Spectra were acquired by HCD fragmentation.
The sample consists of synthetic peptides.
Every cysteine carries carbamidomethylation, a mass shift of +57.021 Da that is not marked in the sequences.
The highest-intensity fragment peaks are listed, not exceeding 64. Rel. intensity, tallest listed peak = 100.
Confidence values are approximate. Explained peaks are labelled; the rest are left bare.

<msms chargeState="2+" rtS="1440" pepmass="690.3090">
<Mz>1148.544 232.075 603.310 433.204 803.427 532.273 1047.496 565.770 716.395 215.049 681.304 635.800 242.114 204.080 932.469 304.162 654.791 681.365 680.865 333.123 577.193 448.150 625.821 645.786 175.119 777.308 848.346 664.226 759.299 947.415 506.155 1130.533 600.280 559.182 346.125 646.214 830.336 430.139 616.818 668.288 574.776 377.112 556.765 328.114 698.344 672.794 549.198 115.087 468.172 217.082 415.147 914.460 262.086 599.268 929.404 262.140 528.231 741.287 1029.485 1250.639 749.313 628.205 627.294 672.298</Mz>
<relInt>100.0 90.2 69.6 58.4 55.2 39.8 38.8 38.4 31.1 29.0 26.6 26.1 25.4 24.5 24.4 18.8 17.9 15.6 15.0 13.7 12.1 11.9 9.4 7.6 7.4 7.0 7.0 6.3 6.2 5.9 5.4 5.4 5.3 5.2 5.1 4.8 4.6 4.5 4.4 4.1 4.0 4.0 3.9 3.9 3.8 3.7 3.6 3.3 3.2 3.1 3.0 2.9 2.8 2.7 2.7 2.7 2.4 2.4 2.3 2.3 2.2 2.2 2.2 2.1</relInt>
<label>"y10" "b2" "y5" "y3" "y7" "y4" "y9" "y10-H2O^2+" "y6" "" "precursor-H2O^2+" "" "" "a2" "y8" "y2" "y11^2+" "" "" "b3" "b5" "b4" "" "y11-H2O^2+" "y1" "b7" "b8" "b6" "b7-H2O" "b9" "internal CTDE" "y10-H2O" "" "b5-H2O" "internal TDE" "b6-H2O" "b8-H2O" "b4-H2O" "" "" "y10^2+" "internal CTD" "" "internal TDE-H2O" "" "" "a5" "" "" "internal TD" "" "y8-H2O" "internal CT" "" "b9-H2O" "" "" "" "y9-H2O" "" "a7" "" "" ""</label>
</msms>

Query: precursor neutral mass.
The expression (m/z − 1.00728) × 2 evaluates to 1378.603 Da.

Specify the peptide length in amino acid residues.
12 residues in total.

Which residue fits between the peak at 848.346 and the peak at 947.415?
It works out to 99.069, which fits valine (V) (residue mass 99.068).

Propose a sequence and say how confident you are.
{"ACTDESLAVEER": "confident, 99%"}

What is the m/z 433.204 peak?
You are looking at y3 at m/z 433.204, which corresponds to the last 3 residues (EER), charge 1+.

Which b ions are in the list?
b2, b3, b4, b5, b6, b7, b8 and b9.